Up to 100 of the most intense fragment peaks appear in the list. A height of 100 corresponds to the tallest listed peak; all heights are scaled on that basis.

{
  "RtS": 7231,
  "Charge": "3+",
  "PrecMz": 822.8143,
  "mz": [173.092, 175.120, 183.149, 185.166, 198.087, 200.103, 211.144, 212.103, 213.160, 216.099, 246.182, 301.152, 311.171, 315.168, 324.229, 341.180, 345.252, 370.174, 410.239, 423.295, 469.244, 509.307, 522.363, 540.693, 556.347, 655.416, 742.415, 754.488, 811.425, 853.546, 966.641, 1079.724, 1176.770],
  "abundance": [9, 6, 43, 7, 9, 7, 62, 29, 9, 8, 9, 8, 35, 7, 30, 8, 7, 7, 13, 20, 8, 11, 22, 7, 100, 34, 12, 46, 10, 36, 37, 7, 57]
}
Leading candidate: TAQSVLAASVAGAYPLLVVVPNVVK, very high
Calculated monoisotopic mass: 2465.4257 Da | Mass error: -1.9 ppm | Matched intensity: 92% | Measured neutral mass: 2465.421 Da | Residues whose order the peaks leave open: T1-A2, S4-A8, S9-Y14, P21-N22, V24-K25
Peak identities: y2 +VK 246.182, y3 +V 345.252, y5 +PN 556.347, y6 +V 655.416, y7 +V 754.488, y8 +V 853.546, y9 +L 966.641, y10 +L 1079.724, y11 +P 1176.770, b2 +TA 173.092, b3 +Q 301.152, b8 742.415, b4-18 370.174, b5-18 469.244, b9-18 811.425, int(PL-28) 183.149, int(VL-28) 185.166, int(QS-18) 198.087, int(AQ) 200.103, int(PL) 211.144, int(PN) 212.103, int(VL) 213.160, int(QS) 216.099, int(VPN) 311.171, int(QSV) 315.168, int(PLL) 324.229, int(VVPN) 410.239, int(PLLV) 423.295

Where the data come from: The sample was sourced from Microbacterium sp. The sample: strain: HG3. Protein digestion was performed with trypsin. Which instrument? Q Exactive HF.